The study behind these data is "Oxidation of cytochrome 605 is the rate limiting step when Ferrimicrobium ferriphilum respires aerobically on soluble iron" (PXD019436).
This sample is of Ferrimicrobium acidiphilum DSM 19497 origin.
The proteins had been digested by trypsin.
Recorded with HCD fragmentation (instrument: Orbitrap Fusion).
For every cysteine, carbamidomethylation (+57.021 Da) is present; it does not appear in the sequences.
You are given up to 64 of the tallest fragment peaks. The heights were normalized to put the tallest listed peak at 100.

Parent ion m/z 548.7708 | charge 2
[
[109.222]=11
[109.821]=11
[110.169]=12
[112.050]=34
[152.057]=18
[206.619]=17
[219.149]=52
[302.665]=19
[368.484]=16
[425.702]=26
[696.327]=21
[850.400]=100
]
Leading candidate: FVGPETM(ox)ATK
Estimated confidence: 0.60
Fragment annotation:
* 219.149 = a2
* 425.702 = y8(2+)
* 696.327 = y6
* 850.400 = y8